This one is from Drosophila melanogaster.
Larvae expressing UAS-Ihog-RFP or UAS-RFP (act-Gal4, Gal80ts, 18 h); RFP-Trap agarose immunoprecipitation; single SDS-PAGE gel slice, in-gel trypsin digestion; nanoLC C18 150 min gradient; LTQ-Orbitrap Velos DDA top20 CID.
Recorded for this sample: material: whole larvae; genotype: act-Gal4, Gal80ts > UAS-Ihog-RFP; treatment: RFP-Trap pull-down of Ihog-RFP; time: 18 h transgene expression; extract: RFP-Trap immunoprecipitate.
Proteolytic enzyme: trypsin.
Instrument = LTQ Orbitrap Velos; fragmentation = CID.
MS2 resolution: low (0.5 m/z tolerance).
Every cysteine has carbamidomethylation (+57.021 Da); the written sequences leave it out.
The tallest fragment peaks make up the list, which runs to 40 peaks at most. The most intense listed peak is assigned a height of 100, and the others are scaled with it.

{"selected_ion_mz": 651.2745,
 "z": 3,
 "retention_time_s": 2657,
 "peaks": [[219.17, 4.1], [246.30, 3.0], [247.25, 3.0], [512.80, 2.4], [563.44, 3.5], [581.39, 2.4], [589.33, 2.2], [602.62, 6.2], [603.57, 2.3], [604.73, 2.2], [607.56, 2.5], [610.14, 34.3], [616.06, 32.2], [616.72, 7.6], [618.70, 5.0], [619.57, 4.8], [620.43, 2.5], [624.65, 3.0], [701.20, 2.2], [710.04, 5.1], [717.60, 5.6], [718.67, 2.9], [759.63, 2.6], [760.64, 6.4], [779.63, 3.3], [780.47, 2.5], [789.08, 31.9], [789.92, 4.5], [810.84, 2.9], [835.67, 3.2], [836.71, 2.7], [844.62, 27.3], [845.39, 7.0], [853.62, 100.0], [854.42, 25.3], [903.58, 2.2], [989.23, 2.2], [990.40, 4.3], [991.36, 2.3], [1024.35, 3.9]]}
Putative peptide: FVEGTCPHPGCGYEDAR (prob. 0.99)
Modifications: only the fixed ones; Formula: C82H118N24O28S2; Mass error: +1.4 ppm; Matched intensity: 48%; Backbone bonds with an ion: 5 of 16; Protein: Methionine--tRNA ligase, cytoplasmic (MetRS, A1ZBE9); Protein positions: 390-406; Organism: Drosophila melanogaster; Observed mass: 1950.802 Da; Order not fixed by the main ion series: F1-V2, G4-P7, P9-D15, A16-R17
Ions assigned:
m/z 246.30: y2
m/z 1024.35: y9
m/z 512.80: y9(2+)
m/z 581.39: y10(2+)
m/z 789.08: y14(2+)
m/z 853.62: y15(2+)
m/z 247.25: b2
m/z 219.17: a2
m/z 844.62: y15-18(2+) or b15-18(2+)